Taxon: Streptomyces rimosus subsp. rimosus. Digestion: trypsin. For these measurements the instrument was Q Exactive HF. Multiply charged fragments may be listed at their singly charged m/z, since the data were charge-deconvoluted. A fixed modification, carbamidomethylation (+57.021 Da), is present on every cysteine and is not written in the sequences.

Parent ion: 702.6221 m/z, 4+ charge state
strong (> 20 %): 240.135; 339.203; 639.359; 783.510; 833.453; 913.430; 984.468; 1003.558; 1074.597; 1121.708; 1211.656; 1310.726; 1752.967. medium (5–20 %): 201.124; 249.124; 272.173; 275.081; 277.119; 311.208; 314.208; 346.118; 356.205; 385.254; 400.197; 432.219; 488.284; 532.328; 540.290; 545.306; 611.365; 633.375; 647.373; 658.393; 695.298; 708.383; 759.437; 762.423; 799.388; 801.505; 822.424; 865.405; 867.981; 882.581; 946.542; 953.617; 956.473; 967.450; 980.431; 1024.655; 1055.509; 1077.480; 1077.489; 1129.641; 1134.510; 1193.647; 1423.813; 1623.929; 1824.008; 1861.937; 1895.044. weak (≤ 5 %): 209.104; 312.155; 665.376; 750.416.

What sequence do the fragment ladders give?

Precursor neutral mass is 2806.459 Da (m/z 702.6221, charge state 4+).

y ladder, starting at 19.018 for water plus a proton, read from the C-terminus:
y2 272.173: +253.155 = a gap that could be P + R
y3 385.254: +113.081 = L/I
y4 532.328: +147.074 = F
y5 633.375: +101.047 = T
y6 762.423: +129.048 = E
y7 833.453: +71.030 = A
y8 946.542: +113.089 = L/I
y9 1003.558: +57.016 = G
y10 1074.597: +71.039 = A
y11 1211.656: +137.059 = H
y12 1310.726: +99.070 = V
y13 1423.813: +113.087 = L/I
y15 1623.929: +200.116 = a gap that could be L/I + S, or T + V
y16 1752.967: +129.038 = E
y17 1824.008: +71.041 = A
y18 1895.044: +71.036 = A
MH+ - last y ion: 912.42 = unidentified residues

b series read N-terminus first; origin at a proton (1.007):
b? 356.205: +355.198 = unidentified residues
b? 540.290: +184.085 = a gap that could be P + S
b? 639.359: +99.069 = V
b? 799.388: +160.029 = C(+57.02)
b? 913.430: +114.042 = N
b? 984.468: +71.038 = A
b? 1055.509: +71.041 = A
b? 1861.937: +806.428 = unidentified residues

Combined: [gap 355.198][gap 184.085]VCNAAE[gap 200.116]LVHAGLAETFL[gap 253.155]. These steps give only the mass of each gap. Each L may be isoleucine.

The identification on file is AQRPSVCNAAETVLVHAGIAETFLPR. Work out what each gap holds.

Gap 355.198 -> AQR (355.197)
Gap 184.085 -> PS (184.085)
Gap 200.116 -> TV (200.116)
Gap 253.155 -> PR (253.154)
Total: 2806.455 Da calculated, 2806.459 Da from the precursor.

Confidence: confident, 99%
Ion assignments:
m/z 201.124: internal TV
m/z 209.104: internal HA
m/z 249.124: internal TF
m/z 272.173: y2
m/z 275.081: internal CN
m/z 314.208: internal TVL
m/z 346.118: internal CNA
m/z 356.205: b3
m/z 385.254: y3
m/z 400.197: b7^2
m/z 532.328: y4
m/z 540.290: b5
m/z 611.365: a6
m/z 633.375: y5
m/z 639.359: b6
m/z 762.423: y6
m/z 799.388: b7
m/z 833.453: y7
m/z 867.981: y16-H2O^2
m/z 913.430: b8
m/z 946.542: y8
m/z 956.473: a9
m/z 967.450: b9-NH3
m/z 984.468: b9
m/z 1003.558: y9
m/z 1055.509: b10
m/z 1074.597: y10
m/z 1193.647: y11-H2O
m/z 1211.656: y11
m/z 1310.726: y12
m/z 1423.813: y13
m/z 1623.929: y15
m/z 1752.967: y16
m/z 1824.008: y17
m/z 1861.937: b18
m/z 1895.044: y18